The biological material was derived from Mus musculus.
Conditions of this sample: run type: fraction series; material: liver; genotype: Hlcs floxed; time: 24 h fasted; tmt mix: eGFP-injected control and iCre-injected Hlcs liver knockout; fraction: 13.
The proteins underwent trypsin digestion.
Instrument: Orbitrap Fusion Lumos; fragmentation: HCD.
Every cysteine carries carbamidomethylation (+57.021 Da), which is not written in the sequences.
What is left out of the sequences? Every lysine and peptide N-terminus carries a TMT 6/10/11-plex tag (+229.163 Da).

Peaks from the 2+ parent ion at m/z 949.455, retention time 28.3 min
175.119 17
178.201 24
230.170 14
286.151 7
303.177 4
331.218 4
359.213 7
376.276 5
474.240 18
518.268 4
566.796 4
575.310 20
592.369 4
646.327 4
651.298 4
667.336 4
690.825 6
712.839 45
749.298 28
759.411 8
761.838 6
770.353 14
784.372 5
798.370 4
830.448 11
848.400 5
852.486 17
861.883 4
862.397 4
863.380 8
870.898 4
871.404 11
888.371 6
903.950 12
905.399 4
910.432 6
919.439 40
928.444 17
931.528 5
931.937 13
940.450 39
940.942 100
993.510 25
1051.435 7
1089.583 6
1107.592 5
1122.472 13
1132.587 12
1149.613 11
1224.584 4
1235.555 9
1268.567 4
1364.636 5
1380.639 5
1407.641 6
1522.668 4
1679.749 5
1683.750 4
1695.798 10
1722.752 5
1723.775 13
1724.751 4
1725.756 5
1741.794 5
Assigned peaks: y1 +R at 175.12, y2 +Q at 303.18, y4 +SQ at 518.27, y5 +Q at 646.33, y6 +L at 759.41, y7 +A at 830.45, y8 +Y at 993.51, y9 +R at 1149.61, y9++ at 575.31, y11++ +CD at 712.84, y12++ +D at 770.35, b1 +E at 359.21, b2 +D at 474.24, b4 +CD at 749.30, b5 +R at 905.40, b9 at 1380.64, b9++ at 690.83, b11++ +SQ at 798.37, b12++ +Q at 862.40, y2-NH3 at 286.15, y9-NH3 at 1132.59, y9-NH3++ at 566.80, y11-NH3 at 1407.64, y12-NH3 at 1522.67, y12-NH3++ at 761.84, b5-NH3 at 888.37, b6-NH3 at 1051.44, b7-NH3 at 1122.47, b8-NH3 at 1235.56, a1 at 331.22, precursor-H2O++ at 940.45, precursor-NH3++ at 940.94, whole tag at 230.17
Interpretation: EDCDRYALQSQQR
Match confidence: 99%
Could also be: none
Intensity explained: 64%; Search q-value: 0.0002; Protein match: 3-ketoacyl-CoA thiolase, mitochondrial (Acaa2, Q8BWT1); Taxon: Mus musculus; Precursor neutral mass: 1896.895 Da; Residues the ladder does not order: C3-D4, S10-Q11